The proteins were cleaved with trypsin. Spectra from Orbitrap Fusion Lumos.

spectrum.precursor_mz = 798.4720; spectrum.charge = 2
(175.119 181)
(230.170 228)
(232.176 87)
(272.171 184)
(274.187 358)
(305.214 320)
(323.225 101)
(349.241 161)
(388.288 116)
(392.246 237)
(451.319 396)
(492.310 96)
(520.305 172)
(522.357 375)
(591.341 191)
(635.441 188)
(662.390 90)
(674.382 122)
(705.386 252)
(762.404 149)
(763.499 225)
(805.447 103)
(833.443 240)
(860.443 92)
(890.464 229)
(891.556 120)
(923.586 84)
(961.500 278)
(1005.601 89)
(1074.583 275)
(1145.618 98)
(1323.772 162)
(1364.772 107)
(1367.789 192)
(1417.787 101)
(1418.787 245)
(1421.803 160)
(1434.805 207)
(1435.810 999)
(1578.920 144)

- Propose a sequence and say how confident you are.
  (+304.21)-SQANGAGALAK(+304.21) (confidence 0.99)

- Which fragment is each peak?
  cleaved tag (305.214), b1 (392.246), y1 (451.319), a2 (492.310), b2 (520.305), y2 (522.357), b3 (591.341), y3 (635.441), b4 (705.386), b5 (762.404), y5 (763.499), a6 (805.447), b6 (833.443), b7 (890.464), y7 (891.556), b8 (961.500), y8 (1005.601), b9 (1074.583), b10 (1145.618)

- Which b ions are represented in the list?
  b1, b2, b3, b4, b5, b6, b7, b8, b9 and b10.

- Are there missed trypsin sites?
  None were missed.